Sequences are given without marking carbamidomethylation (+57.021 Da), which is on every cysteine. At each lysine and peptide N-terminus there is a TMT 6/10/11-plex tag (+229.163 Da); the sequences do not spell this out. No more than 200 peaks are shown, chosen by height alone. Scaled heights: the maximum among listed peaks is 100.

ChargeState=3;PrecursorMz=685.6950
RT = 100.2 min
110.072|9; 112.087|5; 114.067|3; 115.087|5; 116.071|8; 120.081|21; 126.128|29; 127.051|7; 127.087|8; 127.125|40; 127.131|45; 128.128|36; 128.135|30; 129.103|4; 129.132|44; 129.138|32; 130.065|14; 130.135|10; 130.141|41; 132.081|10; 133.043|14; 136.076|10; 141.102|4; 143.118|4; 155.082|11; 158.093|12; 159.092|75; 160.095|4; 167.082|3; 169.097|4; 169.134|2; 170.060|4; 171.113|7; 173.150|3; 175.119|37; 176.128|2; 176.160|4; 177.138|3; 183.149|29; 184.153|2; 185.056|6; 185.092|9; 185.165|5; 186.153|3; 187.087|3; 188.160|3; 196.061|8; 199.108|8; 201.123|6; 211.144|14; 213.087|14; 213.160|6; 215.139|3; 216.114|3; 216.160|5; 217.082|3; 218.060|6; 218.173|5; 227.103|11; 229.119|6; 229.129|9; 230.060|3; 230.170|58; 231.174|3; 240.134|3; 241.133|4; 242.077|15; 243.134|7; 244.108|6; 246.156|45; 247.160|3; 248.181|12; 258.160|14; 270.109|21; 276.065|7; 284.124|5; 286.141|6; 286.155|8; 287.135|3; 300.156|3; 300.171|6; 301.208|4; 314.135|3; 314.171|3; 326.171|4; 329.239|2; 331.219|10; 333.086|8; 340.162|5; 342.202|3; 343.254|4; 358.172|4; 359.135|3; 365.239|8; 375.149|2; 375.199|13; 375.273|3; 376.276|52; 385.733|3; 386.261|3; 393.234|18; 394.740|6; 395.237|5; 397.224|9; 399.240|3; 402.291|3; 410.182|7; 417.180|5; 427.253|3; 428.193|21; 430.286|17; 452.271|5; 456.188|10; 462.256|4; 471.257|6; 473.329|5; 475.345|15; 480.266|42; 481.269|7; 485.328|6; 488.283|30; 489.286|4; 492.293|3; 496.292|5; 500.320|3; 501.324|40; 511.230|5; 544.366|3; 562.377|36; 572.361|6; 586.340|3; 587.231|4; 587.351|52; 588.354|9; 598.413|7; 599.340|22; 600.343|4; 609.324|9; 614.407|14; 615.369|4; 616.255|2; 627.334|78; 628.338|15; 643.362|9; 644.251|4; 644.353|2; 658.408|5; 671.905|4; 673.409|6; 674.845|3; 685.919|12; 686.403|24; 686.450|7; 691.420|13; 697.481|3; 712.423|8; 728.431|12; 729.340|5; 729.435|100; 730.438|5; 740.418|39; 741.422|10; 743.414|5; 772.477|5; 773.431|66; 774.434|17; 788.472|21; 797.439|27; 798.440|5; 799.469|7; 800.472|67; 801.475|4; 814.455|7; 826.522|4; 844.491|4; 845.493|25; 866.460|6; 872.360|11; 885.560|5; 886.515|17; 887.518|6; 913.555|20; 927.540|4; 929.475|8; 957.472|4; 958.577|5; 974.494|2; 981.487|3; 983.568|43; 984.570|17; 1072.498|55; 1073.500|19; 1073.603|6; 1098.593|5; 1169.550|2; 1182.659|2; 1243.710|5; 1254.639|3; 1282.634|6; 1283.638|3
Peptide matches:
  YSFLGCDPLWVLEAR	0.99
Elemental formula: C93[13C]4H144N21[15N]O25S
Mass error: +6.5 ppm
Intensity explained: 59%
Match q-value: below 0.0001
Precursor neutral mass: 2054.063 Da
Stretches of unproven order: none
Ion assignments: y1 = 175.12, y2 = 246.16, y3 = 375.20, y4 = 488.28, y5 = 587.35, y6 = 773.43, y7 = 886.52, y8 = 983.57, y9 = 1098.59, b1 = 393.23, b2 = 480.27, b3 = 627.33, b4 = 740.42, b5 = 797.44, b6 = 957.47, b7 = 1072.50, b8 = 1169.55, b9 = 1282.63, y1-NH3 = 158.09, y2-NH3 = 229.13, y3-NH3 = 358.17, y4-NH3 = 471.26, b2-H2O = 462.26, b3-H2O = 609.32, a1 = 365.24, a2 = 452.27, a3 = 599.34, a4 = 712.42, a6 = 929.48, a9 = 1254.64, internal LG-CO = 143.12, internal LG = 171.11, internal PL-CO = 183.15, internal DP-CO = 185.09, internal VL-CO = 185.17, internal PL = 211.14, internal DP = 213.09, internal VL = 213.16, internal LE-CO = 215.14, internal GC = 218.06, internal LE = 243.13, internal WV-CO = 258.16, internal CD = 276.07, internal WV = 286.16, internal LW = 300.17, internal LEA = 314.17, internal DPL = 326.17, internal GCD = 333.09, internal VLE = 342.20, internal PLW = 397.22, internal LWV = 399.24, internal PLWV = 496.29, immonium R-NH3 = 112.09, immonium F = 120.08, immonium C(cam) = 133.04, immonium Y = 136.08, immonium W = 159.09, whole tag = 230.17, reporter ion = 126.13, reporter ion = 127.13, reporter ion = 127.13, reporter ion = 128.13, reporter ion = 128.14, reporter ion = 129.13, reporter ion = 129.14, reporter ion = 130.14, reporter ion = 130.14, immonium W isotope = 160.10, internal PL-CO isotope = 184.15, whole tag isotope = 231.17, y2 isotope = 247.16, b2 isotope = 481.27, y4 isotope = 489.29, y5 isotope = 588.35, a3 isotope = 600.34, b3 isotope = 628.34, b4 isotope = 741.42, y6 isotope = 774.43, b5 isotope = 798.44, y7 isotope = 887.52, y8 isotope = 984.57, b7 isotope = 1073.50, b9 isotope = 1283.64

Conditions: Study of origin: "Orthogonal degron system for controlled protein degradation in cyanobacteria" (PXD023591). The specimen is from Synechococcus elongatus PCC 7942 = FACHB-805. Sample conditions: strain: PCC 7942; method: TMT labelling, nanoLC-MS/MS Q Exactive HF-X, HCD DDA; mixed conditions: uninduced, 2 h induced, 4 h induced degron system (3 replicates each). Proteins were digested with trypsin.